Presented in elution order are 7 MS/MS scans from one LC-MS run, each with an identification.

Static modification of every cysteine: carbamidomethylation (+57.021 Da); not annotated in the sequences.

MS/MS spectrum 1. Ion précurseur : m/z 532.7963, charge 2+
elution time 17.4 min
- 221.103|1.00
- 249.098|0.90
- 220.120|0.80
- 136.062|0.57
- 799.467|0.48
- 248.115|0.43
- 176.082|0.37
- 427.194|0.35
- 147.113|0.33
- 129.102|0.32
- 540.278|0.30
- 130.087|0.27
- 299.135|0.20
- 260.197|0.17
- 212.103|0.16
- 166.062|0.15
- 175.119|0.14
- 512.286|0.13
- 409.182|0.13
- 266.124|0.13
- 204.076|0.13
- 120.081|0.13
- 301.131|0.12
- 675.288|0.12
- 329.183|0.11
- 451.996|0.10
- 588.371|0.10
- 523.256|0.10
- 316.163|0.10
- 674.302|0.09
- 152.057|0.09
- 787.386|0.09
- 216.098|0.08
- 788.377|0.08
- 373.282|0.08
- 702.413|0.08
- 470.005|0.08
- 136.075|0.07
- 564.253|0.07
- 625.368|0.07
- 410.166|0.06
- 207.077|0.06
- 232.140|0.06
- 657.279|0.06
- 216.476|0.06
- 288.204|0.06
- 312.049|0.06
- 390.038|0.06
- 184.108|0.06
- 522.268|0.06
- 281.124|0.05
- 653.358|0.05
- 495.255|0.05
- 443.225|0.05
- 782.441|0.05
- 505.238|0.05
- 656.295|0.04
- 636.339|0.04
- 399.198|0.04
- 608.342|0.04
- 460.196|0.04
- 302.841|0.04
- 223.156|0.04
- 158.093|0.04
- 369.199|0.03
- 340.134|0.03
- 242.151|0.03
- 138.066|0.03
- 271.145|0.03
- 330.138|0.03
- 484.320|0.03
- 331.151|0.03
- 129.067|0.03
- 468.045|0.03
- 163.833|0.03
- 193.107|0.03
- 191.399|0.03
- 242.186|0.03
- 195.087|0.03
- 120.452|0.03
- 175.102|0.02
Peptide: QHPNSQLLK
Confidence: high, 99%
Alternative assignments: nothing close
Precursor mass error: +0.6 ppm | Species: Proteus mirabilis
Assignments: 129.10 (y1-H2O); 130.09 (y1-NH3); 147.11 (y1); 242.19 (y2-H2O); 248.12 (b2-H2O); 249.10 (b2-NH3); 260.20 (y2); 266.12 (b2); 281.12 (int. PNS-H2O); 299.14 (int. PNS); 329.18 (int. SQL); 330.14 (int. NSQ); 373.28 (y3); 427.19 (int. PNSQ); 443.23 (int. NSQL); 460.20 (b4-NH3); 540.28 (int. PNSQL); 564.25 (b5); 588.37 (y5); 653.36 (int. PNSQLL); 674.30 (b6-H2O); 675.29 (b6-NH3); 702.41 (y6); 782.44 (y7-NH3); 787.39 (b7-H2O); 799.47 (y7)

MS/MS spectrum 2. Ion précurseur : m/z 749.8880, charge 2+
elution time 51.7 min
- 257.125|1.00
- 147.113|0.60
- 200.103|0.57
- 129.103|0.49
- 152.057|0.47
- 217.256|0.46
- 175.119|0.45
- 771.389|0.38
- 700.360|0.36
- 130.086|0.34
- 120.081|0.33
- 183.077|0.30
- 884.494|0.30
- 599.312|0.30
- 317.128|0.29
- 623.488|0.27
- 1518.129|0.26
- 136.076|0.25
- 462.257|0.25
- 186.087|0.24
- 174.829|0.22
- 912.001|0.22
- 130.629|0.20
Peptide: AQGMQVLATHLSDK
Confidence: high, 99%
Alternative assignments: nothing close
Precursor mass error: +0.3 ppm | Species: Proteus mirabilis
Assignments: 129.10 (y1-H2O); 130.09 (y1-NH3); 147.11 (y1); 183.08 (b2-NH3); 186.09 (int. QG); 200.10 (b2); 257.13 (b3); 317.13 (int. QGM); 462.26 (y4); 599.31 (y5); 700.36 (y6); 771.39 (y7); 884.49 (y8)

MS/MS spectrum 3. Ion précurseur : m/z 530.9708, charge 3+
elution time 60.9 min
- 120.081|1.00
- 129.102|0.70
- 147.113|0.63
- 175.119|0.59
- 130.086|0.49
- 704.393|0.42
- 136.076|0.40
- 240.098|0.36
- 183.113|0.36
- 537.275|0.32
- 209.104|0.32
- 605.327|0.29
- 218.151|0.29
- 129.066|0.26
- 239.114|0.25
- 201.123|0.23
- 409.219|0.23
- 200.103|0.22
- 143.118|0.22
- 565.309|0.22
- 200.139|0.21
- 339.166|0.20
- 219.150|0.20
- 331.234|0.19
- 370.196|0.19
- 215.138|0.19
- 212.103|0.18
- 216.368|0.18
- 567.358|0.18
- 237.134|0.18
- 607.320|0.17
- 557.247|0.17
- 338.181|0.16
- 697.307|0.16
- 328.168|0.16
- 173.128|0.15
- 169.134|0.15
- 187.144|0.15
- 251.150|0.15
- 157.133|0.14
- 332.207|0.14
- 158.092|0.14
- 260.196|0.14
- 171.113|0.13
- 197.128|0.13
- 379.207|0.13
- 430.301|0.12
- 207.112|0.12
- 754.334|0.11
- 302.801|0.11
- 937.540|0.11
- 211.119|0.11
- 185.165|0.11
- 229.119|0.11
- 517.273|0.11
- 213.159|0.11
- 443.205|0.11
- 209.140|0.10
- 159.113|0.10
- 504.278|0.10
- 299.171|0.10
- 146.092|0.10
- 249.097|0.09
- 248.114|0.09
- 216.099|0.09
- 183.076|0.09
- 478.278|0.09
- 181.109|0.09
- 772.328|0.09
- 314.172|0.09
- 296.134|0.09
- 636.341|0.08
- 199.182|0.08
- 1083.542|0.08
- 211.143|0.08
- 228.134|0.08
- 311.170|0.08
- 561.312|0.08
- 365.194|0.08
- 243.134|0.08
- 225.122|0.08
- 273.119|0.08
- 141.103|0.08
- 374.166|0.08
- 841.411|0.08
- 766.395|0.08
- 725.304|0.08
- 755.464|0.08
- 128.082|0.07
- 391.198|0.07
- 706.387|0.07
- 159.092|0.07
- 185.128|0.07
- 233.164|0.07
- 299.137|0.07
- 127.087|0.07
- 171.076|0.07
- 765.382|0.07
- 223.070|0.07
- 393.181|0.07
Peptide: QQVAQVELQHVLAK
Confidence: fairly high, 90%
Alternative assignments: nothing close
Precursor mass error: +1.0 ppm | Species: Proteus mirabilis
Assignments: 129.10 (y1-H2O); 130.09 (y1-NH3); 147.11 (y1); 200.14 (y2-H2O); 201.12 (y2-NH3); 218.15 (y2); 239.11 (b2-H2O); 240.10 (b2-NH3); 299.17 (int. QVA); 331.23 (y3); 338.18 (b3-H2O); 339.17 (b3-NH3); 365.19 (int. QHV); 379.21 (int. LQH); 409.22 (b4-H2O); 430.30 (y4); 478.28 (int. LQHV); 537.28 (b5-H2O); 567.36 (y5); 636.34 (b6-H2O); 765.38 (b7-H2O); 937.54 (y8)

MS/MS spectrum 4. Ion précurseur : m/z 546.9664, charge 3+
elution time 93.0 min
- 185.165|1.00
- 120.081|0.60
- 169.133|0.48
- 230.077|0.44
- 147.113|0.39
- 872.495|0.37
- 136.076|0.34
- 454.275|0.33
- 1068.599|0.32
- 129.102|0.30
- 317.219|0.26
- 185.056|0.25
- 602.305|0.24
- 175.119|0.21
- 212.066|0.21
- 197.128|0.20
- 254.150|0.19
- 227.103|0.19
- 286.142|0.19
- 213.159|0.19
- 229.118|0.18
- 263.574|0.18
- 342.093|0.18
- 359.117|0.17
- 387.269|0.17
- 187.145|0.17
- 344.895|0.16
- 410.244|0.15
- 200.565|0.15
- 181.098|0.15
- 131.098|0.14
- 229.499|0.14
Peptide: VIDNEPVGTLFHGLK
Confidence: fairly high, 90%
Alternative assignments: nothing close
Precursor mass error: -0.2 ppm | Species: Proteus mirabilis
Assignments: 120.08 (imm(F)); 129.10 (y1-H2O); 147.11 (y1); 185.17 (a2); 213.16 (b2); 254.15 (int. PVG); 317.22 (y3); 359.12 (int. DNE); 454.28 (y4); 872.50 (y8)

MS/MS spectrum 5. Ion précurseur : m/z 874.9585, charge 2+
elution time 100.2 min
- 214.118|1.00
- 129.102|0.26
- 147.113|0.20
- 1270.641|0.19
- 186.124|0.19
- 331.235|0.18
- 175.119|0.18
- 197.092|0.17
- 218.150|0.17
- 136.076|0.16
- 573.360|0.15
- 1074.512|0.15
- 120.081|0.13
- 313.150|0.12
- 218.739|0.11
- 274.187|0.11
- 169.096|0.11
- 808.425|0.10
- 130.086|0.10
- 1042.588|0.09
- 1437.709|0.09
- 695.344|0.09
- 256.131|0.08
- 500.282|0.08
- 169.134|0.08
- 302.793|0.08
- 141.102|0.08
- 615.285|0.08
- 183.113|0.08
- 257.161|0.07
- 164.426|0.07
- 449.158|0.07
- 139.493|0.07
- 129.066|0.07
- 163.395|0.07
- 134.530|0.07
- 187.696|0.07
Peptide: VNVGSSVM(ox)DATVLEIAK
Confidence: fairly high, 90%
Alternative assignments: nothing close
Precursor mass error: -0.1 ppm | Species: Proteus mirabilis
Assignments: 129.10 (y1-H2O); 130.09 (y1-NH3); 147.11 (y1); 186.12 (a2); 197.09 (b2-NH3); 214.12 (b2); 218.15 (y2); 331.24 (y3); 573.36 (y5)

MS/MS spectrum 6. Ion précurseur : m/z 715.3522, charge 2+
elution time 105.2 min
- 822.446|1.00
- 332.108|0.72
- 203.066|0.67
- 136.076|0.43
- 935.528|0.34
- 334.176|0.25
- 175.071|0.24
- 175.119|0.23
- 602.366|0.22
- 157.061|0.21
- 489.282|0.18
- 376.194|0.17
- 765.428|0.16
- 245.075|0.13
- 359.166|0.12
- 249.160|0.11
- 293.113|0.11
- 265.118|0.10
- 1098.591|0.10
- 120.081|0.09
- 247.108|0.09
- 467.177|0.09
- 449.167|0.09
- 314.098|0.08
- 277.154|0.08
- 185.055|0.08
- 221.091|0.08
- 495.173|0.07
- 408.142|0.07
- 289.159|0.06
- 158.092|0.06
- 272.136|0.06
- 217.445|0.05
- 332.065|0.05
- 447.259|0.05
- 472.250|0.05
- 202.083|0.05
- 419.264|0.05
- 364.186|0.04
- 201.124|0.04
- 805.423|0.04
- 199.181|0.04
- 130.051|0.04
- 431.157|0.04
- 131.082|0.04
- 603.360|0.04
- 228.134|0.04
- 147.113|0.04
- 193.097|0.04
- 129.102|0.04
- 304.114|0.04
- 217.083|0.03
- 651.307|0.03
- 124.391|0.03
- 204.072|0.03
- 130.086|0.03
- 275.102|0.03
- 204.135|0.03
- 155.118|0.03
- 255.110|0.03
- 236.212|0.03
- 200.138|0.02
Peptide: SDEYIGYLISNR
Confidence: high, 99%
Alternative assignments: nothing close
Precursor mass error: +0.9 ppm | Species: Proteus mirabilis
Assignments: 136.08 (imm(Y)); 158.09 (y1-NH3); 175.07 (a2); 175.12 (y1); 185.06 (b2-H2O); 193.10 (int. GY-CO); 201.12 (int. IS); 202.08 (int. SN); 203.07 (b2); 204.07 (b2 M+1); 217.08 (int. DE-CO); 221.09 (int. GY); 245.08 (int. DE); 249.16 (int. YI-CO); 265.12 (int. EY-CO); 272.14 (y2-NH3); 275.10 (int. EY-H2O); 277.15 (int. YI); 289.16 (y2); 293.11 (int. EY); 304.11 (a3); 314.10 (b3-H2O); 332.11 (b3); 334.18 (int. YIG); 359.17 (y3-NH3); 376.19 (y3); 408.14 (int. DEY); 447.26 (int. IGYL); 467.18 (a4); 472.25 (y4-NH3); 489.28 (y4); 495.17 (b4); 602.37 (y5); 765.43 (y6); 805.42 (y7-NH3); 822.45 (y7); 935.53 (y8); 1098.59 (y9)

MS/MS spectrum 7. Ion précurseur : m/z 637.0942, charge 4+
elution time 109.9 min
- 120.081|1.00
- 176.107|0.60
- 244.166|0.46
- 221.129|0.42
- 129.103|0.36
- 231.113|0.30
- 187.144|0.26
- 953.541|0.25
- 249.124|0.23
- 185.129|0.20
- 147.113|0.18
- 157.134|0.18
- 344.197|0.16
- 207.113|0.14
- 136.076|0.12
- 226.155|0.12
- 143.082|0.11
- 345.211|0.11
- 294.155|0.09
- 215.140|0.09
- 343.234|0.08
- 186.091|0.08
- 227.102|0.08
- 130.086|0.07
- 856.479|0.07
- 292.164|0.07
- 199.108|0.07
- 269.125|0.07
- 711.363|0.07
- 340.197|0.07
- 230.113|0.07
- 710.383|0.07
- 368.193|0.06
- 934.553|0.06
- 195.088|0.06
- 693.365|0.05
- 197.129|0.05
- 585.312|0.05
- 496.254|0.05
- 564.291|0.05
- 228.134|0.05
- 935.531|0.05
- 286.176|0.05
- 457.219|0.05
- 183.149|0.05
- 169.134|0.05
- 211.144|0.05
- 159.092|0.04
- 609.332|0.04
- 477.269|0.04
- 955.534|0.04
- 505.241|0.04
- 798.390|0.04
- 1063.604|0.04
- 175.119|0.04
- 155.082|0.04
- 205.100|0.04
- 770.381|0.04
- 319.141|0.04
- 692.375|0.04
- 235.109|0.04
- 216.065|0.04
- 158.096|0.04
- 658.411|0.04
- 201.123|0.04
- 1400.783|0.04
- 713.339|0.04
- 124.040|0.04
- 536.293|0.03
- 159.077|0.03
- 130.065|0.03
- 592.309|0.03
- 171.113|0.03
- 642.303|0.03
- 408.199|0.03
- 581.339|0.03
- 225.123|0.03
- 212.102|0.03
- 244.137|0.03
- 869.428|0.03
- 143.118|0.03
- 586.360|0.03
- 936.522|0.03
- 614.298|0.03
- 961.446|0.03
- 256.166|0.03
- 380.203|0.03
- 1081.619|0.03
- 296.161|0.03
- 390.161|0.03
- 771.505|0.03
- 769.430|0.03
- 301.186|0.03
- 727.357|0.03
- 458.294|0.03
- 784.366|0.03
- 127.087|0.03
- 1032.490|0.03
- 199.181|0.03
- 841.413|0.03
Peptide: FTIAASFGNVHGVYKPGNVQLTPK
Confidence: fairly high, 90%
Alternative assignments: nothing close
Precursor mass error: -0.5 ppm | Species: Proteus mirabilis
Assignments: 120.08 (imm(F)); 127.09 (int. PG-CO); 129.10 (y1-H2O); 130.09 (y1-NH3); 136.08 (imm(Y)); 143.08 (int. AA); 147.11 (y1); 155.08 (int. PG); 157.13 (int. IA-CO); 159.08 (int. AS); 171.11 (int. TP-CO); 185.13 (int. IA); 187.14 (int. TI-CO); 195.09 (int. HG); 197.13 (int. TI-H2O); 199.11 (int. TP); 207.11 (int. SF-CO); 212.10 (int. AAS-H2O); 215.14 (int. TI); 221.13 (a2); 226.16 (y2-H2O); 228.13 (int. VQ); 230.11 (int. AAS); 231.11 (b2-H2O); 235.11 (int. SF); 244.17 (y2); 249.12 (b2); 256.17 (int. IAA); 269.13 (int. PGN); 286.18 (int. TIA); 292.16 (int. YK); 294.16 (int. VHG); 319.14 (int. FGN); 344.20 (b3-H2O); 345.21 (y3); 368.19 (int. PGNV); 408.20 (int. GNVH); 457.22 (int. HGVY); 458.29 (y4); 477.27 (y9++); 496.25 (int. PGNVQ); 564.29 (b11-H2O++); 586.36 (y5); 609.33 (int. PGNVQL); 692.38 (y13-NH3++); 769.43 (y14++); 856.48 (y8); 935.53 (y9-H2O); 936.52 (y9-NH3); 953.54 (y9); 1081.62 (y10); 1400.78 (y13)
Further peaks fit a co-eluting peptide: LPEYLTLTPVK (2+, m/z 637.37): 211.14 (b2); 343.23 (y3); 658.41 (y6); 934.55 (y8); 1063.60 (y9)

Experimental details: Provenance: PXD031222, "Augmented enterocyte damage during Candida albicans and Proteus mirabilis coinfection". The study covers Candida albicans and Proteus mirabilis HI4320. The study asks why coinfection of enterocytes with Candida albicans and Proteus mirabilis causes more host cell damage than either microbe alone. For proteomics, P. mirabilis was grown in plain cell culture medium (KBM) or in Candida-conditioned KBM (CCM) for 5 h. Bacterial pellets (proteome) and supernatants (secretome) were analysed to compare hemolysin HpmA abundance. Pellets were bead-beaten in SDS lysis buffer; supernatants were concentrated on C4 SPE. Proteins were reduced, alkylated, acetone-precipitated and digested with trypsin/LysC. Nano-LC on a 50 cm C18 column, positive ESI, Q Exactive HF data-dependent Top15 HCD, label-free. Conditions of this sample: strain: HI4320; medium: KBM cell culture medium; treatment: none (unconditioned medium); time: 5 h. The digest was prepared with trypsin. Acquisition was done on Q Exactive HF.